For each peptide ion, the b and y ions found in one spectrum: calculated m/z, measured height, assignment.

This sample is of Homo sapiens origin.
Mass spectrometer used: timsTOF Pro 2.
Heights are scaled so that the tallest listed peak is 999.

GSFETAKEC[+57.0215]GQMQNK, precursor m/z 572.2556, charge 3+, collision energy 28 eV
389.214 544 y3
421.172 242 b4
520.255 508 y4
561.755 620 y9(2+)
597.274 395 y10(2+)
647.798 310 y11(2+)
648.313 423 y5
663.776 44 b12(2+)
705.335 266 y6
712.319 999 y12(2+)
785.853 210 y13(2+)
850.394 403 b8
865.365 201 y7
994.408 254 y8
1122.503 250 y9

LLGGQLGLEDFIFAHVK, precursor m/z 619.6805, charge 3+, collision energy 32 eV
227.175 679 b2
284.197 976 b3
383.240 511 y3
454.277 587 y4
469.277 907 b5
553.287 679 y9(2+)
582.361 541 b6
601.346 313 y5
609.830 153 y10(2+)
639.382 595 b7
694.882 732 y12(2+)
714.430 846 y6
752.466 732 b8
758.912 801 y13(2+)
787.422 84 y14(2+)
815.933 976 y15(2+)
861.498 465 y7
872.475 946 y16(2+)
881.509 442 b9
976.525 519 y8
996.536 480 b10
1105.568 999 y9
1143.604 442 b11
1275.673 633 y11
1388.757 107 y12

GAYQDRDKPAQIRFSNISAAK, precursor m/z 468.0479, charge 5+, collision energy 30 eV
218.150 477 y2
289.187 492 y3
292.129 477 b3
376.219 999 y4
489.303 246 y5
653.367 896 y12(2+)
691.316 364 b6
701.894 694 y13(2+)
765.941 389 y14(2+)
806.343 453 b7
823.924 630 b14(2+)
837.446 448 y8
867.440 49 b15(2+)
901.505 261 y16(2+)
924.461 571 b16(2+)
934.438 699 b8
1102.528 182 b10

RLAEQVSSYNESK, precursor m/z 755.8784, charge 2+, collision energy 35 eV
470.272 999 b4
477.230 745 y4
640.294 850 y5
727.326 850 y6
784.431 789 b7
814.358 675 y7
871.463 482 b8
1034.526 789 b9
1277.612 342 b11

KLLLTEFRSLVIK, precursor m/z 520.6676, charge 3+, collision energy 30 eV
242.186 526 b2
260.197 295 y2
285.205 532 b5(2+)
355.270 468 b3
431.779 526 y7(2+)
468.354 532 b4
544.827 576 b9(2+)
546.824 679 y9(2+)
601.369 571 b10(2+)
603.366 507 y10(2+)
650.903 999 b11(2+)
659.908 837 y11(2+)
698.445 49 b6
715.482 507 y6
716.450 354 y12(2+)
862.551 251 y7
991.594 271 y8
1092.641 379 y9
1201.730 285 b10
1205.725 108 y10
1300.799 384 b11

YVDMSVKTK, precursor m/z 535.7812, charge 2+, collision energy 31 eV
248.160 325 y2
263.139 445 b2
376.255 492 y3
378.166 310 b3
475.324 197 y4
562.356 469 y5
693.396 457 y6
808.423 999 y7
823.402 97 b7
907.492 399 y8
924.450 105 b8

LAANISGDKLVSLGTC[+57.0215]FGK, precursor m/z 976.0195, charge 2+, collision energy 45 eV
370.208 411 b4
511.233 441 y4
570.325 930 b6
669.302 754 y6
742.373 735 b8
782.387 862 y7
869.419 676 y8
968.487 999 y9
983.552 715 b10
1081.571 304 y10
1082.620 568 b11
1282.737 823 b13
1468.746 186 y14